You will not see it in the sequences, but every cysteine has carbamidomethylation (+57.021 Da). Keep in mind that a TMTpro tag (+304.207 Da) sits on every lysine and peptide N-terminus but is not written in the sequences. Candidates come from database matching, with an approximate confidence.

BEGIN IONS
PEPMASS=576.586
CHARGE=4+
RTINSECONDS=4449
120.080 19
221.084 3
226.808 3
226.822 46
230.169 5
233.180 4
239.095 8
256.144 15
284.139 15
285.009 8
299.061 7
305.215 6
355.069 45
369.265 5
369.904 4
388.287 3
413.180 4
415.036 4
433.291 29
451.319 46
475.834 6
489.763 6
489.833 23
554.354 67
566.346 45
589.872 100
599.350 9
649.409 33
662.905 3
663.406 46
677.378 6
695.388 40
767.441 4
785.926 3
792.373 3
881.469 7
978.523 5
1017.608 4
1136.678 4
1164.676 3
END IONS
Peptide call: KQIEAFPWEDK
Match confidence: firm
Modifications: only the fixed ones
Calculated monoisotopic mass: 2302.3143 Da
Share of listed intensity explained: 70%
Bonds covered: 10 of 10
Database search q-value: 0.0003
From protein: Iron-containing redox enzyme family protein (Bd2464, Q6MKD5)
Position in protein: 20-30
Precursor neutral mass: 2302.315 Da
Stretches of unproven order: none
Annotated peaks: F immonium = 120.080, int. PW-CO = 256.144, int. PW = 284.139, intact tag = 305.215, b1^2 = 369.265, int. PWE = 413.180, b2^2 = 433.291, y1 = 451.319, y5^2 = 489.763, b3^2 = 489.833, b4^2 = 554.354, y2 = 566.346, b5^2 = 589.872, b6^2 = 663.406, y3-H2O = 677.378, y3 = 695.388, y4 = 881.469, y5 = 978.523

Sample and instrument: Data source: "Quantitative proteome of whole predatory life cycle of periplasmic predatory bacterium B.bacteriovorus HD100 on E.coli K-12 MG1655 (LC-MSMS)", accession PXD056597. The sample was prepared from Bdellovibrio bacteriovorus HD100. Recorded for this sample: strain: HD100 and K-12 MG1655; material: cell pellet; genotype: wild type; medium: Ca/HEPES buffer. Protein digestion was performed with trypsin. The instrument in this experiment was Orbitrap Fusion Lumos.